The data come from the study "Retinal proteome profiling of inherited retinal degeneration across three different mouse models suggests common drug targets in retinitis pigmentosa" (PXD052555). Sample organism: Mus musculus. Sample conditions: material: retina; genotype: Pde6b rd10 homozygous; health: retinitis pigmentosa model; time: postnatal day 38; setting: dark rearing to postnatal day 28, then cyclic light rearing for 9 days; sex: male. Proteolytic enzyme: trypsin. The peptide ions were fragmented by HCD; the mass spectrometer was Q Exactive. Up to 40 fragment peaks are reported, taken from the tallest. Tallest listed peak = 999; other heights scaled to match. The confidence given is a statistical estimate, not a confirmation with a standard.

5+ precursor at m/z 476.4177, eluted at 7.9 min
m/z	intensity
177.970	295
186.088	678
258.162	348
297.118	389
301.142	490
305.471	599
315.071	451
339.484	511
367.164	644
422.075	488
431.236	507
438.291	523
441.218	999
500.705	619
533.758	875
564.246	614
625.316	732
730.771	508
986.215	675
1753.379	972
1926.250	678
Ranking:
* HSGSGHGHGQGQGQGQGQAGHQQR (prob. 60%)
Observed mass: 2377.052 Da
Fragment assignments:
177.970	295	none
186.088	678	none
258.162	348	none
297.118	389	none
301.142	490	none
305.471	599	none
315.071	451	none
339.484	511	none
367.164	644	none
422.075	488	none
431.236	507	y3
438.291	523	none
441.218	999	y8++
500.705	619	none
533.758	875	y10++
564.246	614	b12++
625.316	732	y5
730.771	508	none
986.215	675	none
1753.379	972	none
1926.250	678	none